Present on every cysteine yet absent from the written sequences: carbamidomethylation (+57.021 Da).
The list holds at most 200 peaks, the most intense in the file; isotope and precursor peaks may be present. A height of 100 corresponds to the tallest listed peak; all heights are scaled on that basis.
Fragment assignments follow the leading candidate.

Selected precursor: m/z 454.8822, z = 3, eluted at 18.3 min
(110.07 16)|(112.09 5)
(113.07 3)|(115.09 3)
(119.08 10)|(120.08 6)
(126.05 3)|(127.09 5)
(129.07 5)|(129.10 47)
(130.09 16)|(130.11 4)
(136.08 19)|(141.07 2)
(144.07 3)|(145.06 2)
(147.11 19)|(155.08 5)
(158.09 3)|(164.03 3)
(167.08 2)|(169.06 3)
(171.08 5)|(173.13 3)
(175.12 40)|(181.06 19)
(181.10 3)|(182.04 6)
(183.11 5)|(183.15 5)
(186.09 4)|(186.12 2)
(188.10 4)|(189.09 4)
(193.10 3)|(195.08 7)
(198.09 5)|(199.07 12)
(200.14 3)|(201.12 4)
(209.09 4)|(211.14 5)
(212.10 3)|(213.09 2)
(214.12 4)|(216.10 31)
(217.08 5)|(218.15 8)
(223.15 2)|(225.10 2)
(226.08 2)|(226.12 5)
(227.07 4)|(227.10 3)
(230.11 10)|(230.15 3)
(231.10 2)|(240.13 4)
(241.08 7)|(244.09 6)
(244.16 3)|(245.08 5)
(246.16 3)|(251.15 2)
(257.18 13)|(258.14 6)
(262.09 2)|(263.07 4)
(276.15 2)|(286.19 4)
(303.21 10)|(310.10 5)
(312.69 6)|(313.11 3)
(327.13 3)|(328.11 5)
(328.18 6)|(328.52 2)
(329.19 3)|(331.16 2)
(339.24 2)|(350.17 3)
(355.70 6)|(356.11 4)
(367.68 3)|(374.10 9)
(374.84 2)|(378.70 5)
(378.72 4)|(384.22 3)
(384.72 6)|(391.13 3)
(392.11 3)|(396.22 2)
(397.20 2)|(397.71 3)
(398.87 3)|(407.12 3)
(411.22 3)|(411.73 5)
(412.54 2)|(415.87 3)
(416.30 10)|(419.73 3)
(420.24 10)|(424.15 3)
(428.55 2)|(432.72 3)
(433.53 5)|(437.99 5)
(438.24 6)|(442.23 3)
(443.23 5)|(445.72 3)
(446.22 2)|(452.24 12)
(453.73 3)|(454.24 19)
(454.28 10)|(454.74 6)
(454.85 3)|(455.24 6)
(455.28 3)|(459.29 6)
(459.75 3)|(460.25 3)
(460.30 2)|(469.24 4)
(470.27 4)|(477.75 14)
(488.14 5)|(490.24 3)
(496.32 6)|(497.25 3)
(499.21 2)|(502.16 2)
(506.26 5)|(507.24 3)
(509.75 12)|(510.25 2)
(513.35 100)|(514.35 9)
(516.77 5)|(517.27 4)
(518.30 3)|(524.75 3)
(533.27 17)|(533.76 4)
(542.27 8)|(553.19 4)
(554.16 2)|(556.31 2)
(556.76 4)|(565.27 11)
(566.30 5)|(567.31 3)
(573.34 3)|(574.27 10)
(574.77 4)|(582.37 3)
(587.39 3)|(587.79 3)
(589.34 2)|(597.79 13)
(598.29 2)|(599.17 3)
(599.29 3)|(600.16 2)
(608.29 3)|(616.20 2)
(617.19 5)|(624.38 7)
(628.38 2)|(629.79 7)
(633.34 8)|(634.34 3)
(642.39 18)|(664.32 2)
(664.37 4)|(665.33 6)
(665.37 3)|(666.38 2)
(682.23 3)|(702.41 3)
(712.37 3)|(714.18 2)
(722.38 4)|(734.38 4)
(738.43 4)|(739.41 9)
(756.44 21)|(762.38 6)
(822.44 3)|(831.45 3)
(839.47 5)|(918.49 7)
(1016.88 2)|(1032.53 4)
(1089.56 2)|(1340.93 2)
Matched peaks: 175.12 (y_1 +R); 303.21 (y_2 +K); 416.30 (y_3 +L); 513.35 (y_4 +P); 257.18 (y_4 2+); 642.39 (y_5 +E); 756.44 (y_6 +N); 378.72 (y_6 2+); 452.24 (y_7 2+ +M(ox)); 509.75 (y_8 2+ +D); 574.27 (y_9 2+ +E); 216.10 (b_2 +SQ); 158.09 (y_1-NH3); 286.19 (y_2-NH3); 200.14 (y_3-NH3 2+); 496.32 (y_4-NH3); 624.38 (y_5-H2O); 312.69 (y_5-H2O 2+); 738.43 (y_6-H2O); 739.41 (y_6-NH3); 839.47 (y_7-CH4SO); 420.24 (y_7-CH4SO 2+); 477.75 (y_8-CH4SO 2+); 542.27 (y_9-CH4SO 2+); 565.27 (y_9-H2O 2+); 629.79 (y_10-NH3 2+); 198.09 (b_2-H2O); 199.07 (b_2-NH3); 327.13 (b_3-H2O); 328.11 (b_3-NH3); 188.10 (a_2); 183.15 (internal-PL-CO); 209.09 (internal-EP-H2O); 211.14 (internal-PL); 217.08 (internal-ED-CO); 226.08 (internal-NE-H2O); 227.07 (internal-ED-H2O); 227.10 (internal-EP); 244.09 (internal-NE); 245.08 (internal-ED); 262.09 (internal-M(ox)N); 263.07 (internal-DM(ox)); 339.24 (internal-PLK); 374.10 (internal-EDM(ox)-H2O); 391.13 (internal-M(ox)NE); 392.11 (internal-EDM(ox)); 112.09 (imm R-NH3); 510.25 (y_8 2+ isotope); 514.35 (y_4 isotope); 574.77 (y_9 2+ isotope)
Assignment: SQEDM(ox)NEPLKR
Reliability: 0.99
Competing matches: -
PTMs: oxidation on M5 | Elemental formula: C54H91N17O22S | Calculated monoisotopic mass: 1361.6245 Da | Intensity explained: 41% | Backbone bonds with an ion: 9 of 10 | Protein: CLIP-associating protein 2 (CLASP2, O75122) | Measured neutral mass: 1361.625 Da

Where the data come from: The sample derives from Homo sapiens. Conditions of this sample: clinical group: histologically normal; time: adult; material: frontal cortex; extract: basic reversed-phase peptide fractionation; method: basic reversed-phase fractionation, LTQ Orbitrap Elite; fraction: 04. The protease used was trypsin. Fragmentation was done with HCD.